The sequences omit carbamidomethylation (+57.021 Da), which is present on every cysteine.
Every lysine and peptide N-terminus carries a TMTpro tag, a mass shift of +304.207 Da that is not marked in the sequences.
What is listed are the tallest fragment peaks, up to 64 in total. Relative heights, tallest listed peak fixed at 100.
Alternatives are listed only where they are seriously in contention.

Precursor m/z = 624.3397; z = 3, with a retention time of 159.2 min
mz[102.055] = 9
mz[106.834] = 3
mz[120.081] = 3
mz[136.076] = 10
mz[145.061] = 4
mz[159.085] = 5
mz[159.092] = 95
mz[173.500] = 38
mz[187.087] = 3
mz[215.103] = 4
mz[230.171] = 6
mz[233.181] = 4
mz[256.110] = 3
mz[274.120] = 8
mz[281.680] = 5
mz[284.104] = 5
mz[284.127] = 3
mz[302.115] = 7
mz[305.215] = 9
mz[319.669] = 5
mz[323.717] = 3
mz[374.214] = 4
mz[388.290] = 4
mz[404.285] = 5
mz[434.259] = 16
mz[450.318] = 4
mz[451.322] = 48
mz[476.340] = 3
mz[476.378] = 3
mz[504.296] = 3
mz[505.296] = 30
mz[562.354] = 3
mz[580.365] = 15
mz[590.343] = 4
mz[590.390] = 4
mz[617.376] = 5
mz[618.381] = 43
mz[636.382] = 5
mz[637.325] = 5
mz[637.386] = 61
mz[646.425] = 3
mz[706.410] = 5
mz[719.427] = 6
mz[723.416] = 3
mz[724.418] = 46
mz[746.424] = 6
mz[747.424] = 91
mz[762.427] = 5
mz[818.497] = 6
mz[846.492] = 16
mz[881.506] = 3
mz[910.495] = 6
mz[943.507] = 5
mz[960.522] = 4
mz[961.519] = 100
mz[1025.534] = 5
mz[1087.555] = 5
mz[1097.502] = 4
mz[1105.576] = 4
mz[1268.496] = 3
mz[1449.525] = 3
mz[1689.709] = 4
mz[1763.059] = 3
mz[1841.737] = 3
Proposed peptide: EALEVDWSGEK (prob. 99%)
PTMs: only the fixed ones
Theoretical neutral mass: 1869.9969 Da
Mass error: +0.2 ppm
Explained intensity: 78%
Backbone bonds with an ion: 10 of 10
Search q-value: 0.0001
From protein: SUMO-activating enzyme subunit 1 (Sae1, Q9R1T2)
Species: Mus musculus
Precursor neutral mass: 1869.997 Da
Order taken from the database: none
Assigned peaks:
ion	m/z
y1	451.32
y2	580.37
y3	637.39
y4	724.42
y5	910.50
y6	1025.53
b1	434.26
b2	505.30
b3	618.38
b4	747.42
b5	846.49
b6	961.52
y2-H2O	562.35
y2-H2O++	281.68
y4-H2O	706.41
b6-H2O	943.51
a3	590.39
a4	719.43
a5	818.50
int(SG)	145.06
int(VD)	215.10
int(WS-H2O)	256.11
int(WS)	274.12
int(DW)	302.12
immonium E	102.06
immonium W	159.09
whole tag	305.22

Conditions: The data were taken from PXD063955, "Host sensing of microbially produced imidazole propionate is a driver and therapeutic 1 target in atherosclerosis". The sample is from Mus musculus. Digestion: trypsin. Mass spectrometer: Orbitrap Fusion. Fragmentation method: HCD.